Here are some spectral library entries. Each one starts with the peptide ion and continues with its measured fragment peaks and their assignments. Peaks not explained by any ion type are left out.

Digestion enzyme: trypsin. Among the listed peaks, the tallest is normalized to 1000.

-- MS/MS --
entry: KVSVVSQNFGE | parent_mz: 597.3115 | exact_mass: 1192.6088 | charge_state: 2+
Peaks
84.044=176 <immonium E-H2O>
84.081=587 <immonium K-NH3>
87.055=140 <immonium N>
101.071=25 <immonium Q>
102.055=129 <immonium E>
120.081=1000 <immonium F>
130.050=168 <y1-H2O>
148.060=391 <y1>
187.071=105 <y2-H2O>
187.107=29 <internal VS>
200.176=31 <a2>
205.081=329 <y2>
205.098=46 <internal FG>
216.098=138 <internal SQ>
228.171=58 <b2>
234.123=114 <internal NF-CO>
243.108=29 <internal QN>
262.116=95 <internal NF>
286.175=60 <internal VSV>
315.202=26 <b3>
330.140=102 <internal SQN>
352.151=67 <y3>
414.270=92 <b4>
477.210=68 <internal SQNF>
485.346=92 <a5>
513.339=195 <b5>
600.372=28 <b6>
681.288=24 <y6>
728.423=105 <b7>
825.448=32 <b8-NH3>
842.477=198 <b8>
Probability correct: 99%

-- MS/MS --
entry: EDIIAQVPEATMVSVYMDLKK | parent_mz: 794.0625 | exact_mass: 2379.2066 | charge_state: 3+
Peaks
136.073=231 <immonium Y>
199.106=246 <internal PE-CO>
200.101=662 <internal AQ>
227.064=425 <b2-H2O>
227.102=303 <internal PE>
245.074=1000 <b2>
299.170=247 <internal AQV>
313.184=386 <internal IAQ>
358.160=712 <b3>
410.139=246 <internal YMD>
471.240=259 <b4>
634.365=274 <y5>
749.371=336 <y13-NH3^2>
797.422=590 <y6>
983.525=725 <y8>
1082.598=378 <y9>
1213.616=276 <y10>
1314.669=394 <y11>
1611.809=945 <y14>
1710.911=269 <y15>
Probability correct: 90%